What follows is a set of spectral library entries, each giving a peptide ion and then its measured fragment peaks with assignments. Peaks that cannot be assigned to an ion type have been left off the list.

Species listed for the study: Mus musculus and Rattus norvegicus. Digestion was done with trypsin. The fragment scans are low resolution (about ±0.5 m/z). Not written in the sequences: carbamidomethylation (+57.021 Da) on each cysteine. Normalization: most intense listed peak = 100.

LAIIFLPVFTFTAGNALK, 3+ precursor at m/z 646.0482
298.2	28	b3
411.3	22	b4
445.3	28	y4
446.3	12	y4 iso1
502.3	100	y5
503.4	16	y5 iso1
558.4	56	b5 or b10++
573.4	40	y6
574.5	16	y6 iso1
671.5	56	b6
672.5	15	b6 iso1
674.4	88	y7
675.4	21	y7 iso1
708.9	39	b13-H2O++
763.7	77	y14++
803.7	12	b15++
821.5	28	y8
822.6	17	y8 iso1
839.2	16	b16++
867.7	36	b8 or y16-H2O++
876.7	33	y16++
895.5	13	b17++
922.6	15	y9
1069.5	16	y10
Probability correct: 99%

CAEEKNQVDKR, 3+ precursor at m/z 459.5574
175.0	15	y1
204.1	21	a2
232.1	12	b2
285.2	5	y2-H2O
303.2	100	y2
361.2	18	b3
380.4	17	y6++
406.4	12	y10+++
418.2	33	y3
430.9	12	b7++
490.3	9	b4
509.0	30	y8++
517.3	18	y4
537.8	28	b9++
564.4	58	y9-H2O++
573.4	89	y9++
608.9	30	y10++
732.4	6	b6
759.5	8	y6
Probability correct: 99%

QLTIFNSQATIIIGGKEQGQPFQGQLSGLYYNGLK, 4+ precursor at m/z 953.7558
594.4	19	y5
757.5	54	y6
758.5	22	y6 iso1
843.3	100	y15++ or b16++
870.6	23	y7
908.0	23	b17++
927.6	78	y8
928.5	12	y8 iso1
1000.8	16	b19++
1014.7	57	y9
1015.5	32	y9 iso1
1064.9	94	b20++
1128.2	35	y20++
1185.5	49	y22++
1199.7	13	b11-H2O
1217.7	16	b11
1312.8	25	y12 or b12-H2O
1343.4	18	b25++
Probability correct: 99%

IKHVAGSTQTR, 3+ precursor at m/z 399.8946
175.1	8	y1
242.2	15	b2
275.2	32	b5++
276.1	58	y2
303.8	18	b6++
347.3	15	b7++
404.2	40	y3
478.6	82	y9++
505.3	56	y4
521.3	8	a5
542.9	82	y10++
549.4	15	b5
592.3	21	y5
606.5	19	b6
649.3	100	y6
693.4	9	b7
720.5	22	y7
Probability correct: 99%

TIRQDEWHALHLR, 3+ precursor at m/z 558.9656
373.8	33	y6++
425.3	21	y3
426.3	8	y3 iso1
466.9	39	y7++
531.5	20	y8++
534.0	36	b8++
538.3	18	y4
569.4	25	b9++
609.4	100	y5
610.4	33	y5 iso1
614.3	40	b5
615.3	12	b5 iso1
694.6	12	b11++
743.4	47	b6
744.4	15	b6 iso1
746.5	45	y6
747.5	8	y6 iso1
751.2	10	b12++
929.5	28	b7
930.5	13	b7 iso1
Probability correct: 99%

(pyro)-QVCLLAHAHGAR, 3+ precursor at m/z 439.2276
211.1	4	b2
246.2	5	y2
303.2	11	y3
324.7	64	y6++
360.2	100	y7++
369.2	47	y10+++
371.1	55	b3
416.6	23	y8++
473.3	78	y9++
484.3	18	b4
511.3	25	y5
512.3	5	y5 iso1
535.9	14	b10++
553.4	51	y10++
597.3	8	b5
Probability correct: 99%